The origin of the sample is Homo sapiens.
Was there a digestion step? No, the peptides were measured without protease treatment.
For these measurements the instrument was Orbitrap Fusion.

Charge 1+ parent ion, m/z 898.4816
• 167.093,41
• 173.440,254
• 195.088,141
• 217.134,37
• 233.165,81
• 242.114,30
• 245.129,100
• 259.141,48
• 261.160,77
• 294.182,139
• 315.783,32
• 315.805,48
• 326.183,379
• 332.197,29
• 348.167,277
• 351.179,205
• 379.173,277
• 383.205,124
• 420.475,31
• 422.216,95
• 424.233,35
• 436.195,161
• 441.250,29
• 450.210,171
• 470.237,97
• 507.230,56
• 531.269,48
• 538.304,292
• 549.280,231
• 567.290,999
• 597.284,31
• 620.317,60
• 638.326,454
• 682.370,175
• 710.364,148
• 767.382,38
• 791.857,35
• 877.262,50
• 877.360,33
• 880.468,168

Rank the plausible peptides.
FIAPSGHGL - 0.99

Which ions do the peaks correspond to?
- 326.183: y3
- 383.205: y4
- 470.237: y5
- 567.290: y6
- 638.326: y7
- 261.160: b2
- 332.197: b3
- 710.364: b7
- 767.382: b8
- 549.280: y6-H2O
- 620.317: y7-H2O
- 233.165: a2
- 682.370: a7
- 880.468: precursor-H2O
- 167.093: internal GH-CO
- 195.088: internal GH
- 242.114: internal PSG
- 379.173: internal PSGH
- 436.195: internal PSGHG

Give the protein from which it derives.
Septin-7 (SEPTIN7, Q16181), residues 164 to 172.

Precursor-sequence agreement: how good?
theoretical_mz=898.4781; error=+3.9 ppm.